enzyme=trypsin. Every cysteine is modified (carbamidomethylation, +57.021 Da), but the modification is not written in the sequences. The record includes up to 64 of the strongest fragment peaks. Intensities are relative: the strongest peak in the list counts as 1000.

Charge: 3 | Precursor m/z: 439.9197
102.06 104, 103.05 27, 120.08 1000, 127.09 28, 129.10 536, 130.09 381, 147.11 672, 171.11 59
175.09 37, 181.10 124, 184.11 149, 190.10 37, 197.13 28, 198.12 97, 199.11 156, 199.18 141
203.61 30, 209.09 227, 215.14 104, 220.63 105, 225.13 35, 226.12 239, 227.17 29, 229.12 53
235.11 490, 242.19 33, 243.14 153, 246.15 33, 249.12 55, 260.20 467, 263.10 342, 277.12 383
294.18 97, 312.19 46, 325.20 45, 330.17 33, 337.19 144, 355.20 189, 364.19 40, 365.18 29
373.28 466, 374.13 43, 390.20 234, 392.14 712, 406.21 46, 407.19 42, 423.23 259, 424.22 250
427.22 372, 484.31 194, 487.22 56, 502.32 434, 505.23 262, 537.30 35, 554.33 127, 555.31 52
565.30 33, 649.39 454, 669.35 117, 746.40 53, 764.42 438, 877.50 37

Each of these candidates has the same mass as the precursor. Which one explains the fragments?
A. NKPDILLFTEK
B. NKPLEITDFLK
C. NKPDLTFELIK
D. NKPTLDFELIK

D, namely NKPTLDFELIK. How many b and y ions match? 2 for A, 3 for B, 8 for C and 11 for D.

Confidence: near certain, 99%
Annotated peaks: immonium E (102.06), immonium F (120.08), y(1)-18 (129.10), y(1)-17 (130.09), y(1) (147.11), int PT-28 (171.11), int PT-18 (181.10), int TL-18 (197.13), int PT (199.11), int LI-28 (199.18), int TL (215.14), b(2)-18 (225.13), b(2)-17 (226.12), int LI (227.17), int LD (229.12), int DF-28 (235.11), y(2)-18 (242.19), b(2) (243.14), int FE-28 (249.12), y(2) (260.20), int DF (263.10), int FE (277.12), int PTL-18 (294.18), int PTL (312.19), y(5)^2 (325.20), int TLD (330.17), y(3) (373.28), int DFE-18 (374.13), int FEL (390.20), int DFE (392.14), b(4)-18 (423.23), b(4)-17 (424.22), int PTLD (427.22), y(4)-18 (484.31), y(4) (502.32), int LDFE (505.23), b(5)-17 (537.30), b(5) (554.33), y(5) (649.39), b(6) (669.35), y(6)-18 (746.40), y(6) (764.42), y(7) (877.50)